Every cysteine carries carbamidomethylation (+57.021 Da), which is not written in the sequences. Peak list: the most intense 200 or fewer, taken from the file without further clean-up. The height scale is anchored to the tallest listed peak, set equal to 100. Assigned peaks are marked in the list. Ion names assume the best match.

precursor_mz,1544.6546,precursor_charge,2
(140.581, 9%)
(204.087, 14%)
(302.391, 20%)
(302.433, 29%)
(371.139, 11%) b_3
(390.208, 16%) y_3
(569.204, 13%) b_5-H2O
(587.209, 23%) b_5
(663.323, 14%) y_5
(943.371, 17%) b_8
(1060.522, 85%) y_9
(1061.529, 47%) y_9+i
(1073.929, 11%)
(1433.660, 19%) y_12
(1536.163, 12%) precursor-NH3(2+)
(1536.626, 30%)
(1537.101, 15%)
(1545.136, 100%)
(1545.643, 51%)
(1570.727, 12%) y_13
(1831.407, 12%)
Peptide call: [Gln->pyro-Glu]-QVCTDINECETGQHNCVPNSVCINTR (90%)
Mods: cyclisation to pyroglutamate on the N-terminus
Monoisotopic mass: 3087.2903 Da
Matched intensity: 48%
Cleavages seen: 8 of 25
Measured neutral mass: 3087.295 Da

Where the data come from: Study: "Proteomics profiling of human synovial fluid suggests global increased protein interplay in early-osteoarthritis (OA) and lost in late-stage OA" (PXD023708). The sample was obtained from Homo sapiens. Experimental condition: material: synovial fluid; clinical group: knee osteoarthritis. Enzymatic digestion was performed using trypsin. Spectra from Q Exactive HF-X, fragmentation method HCD.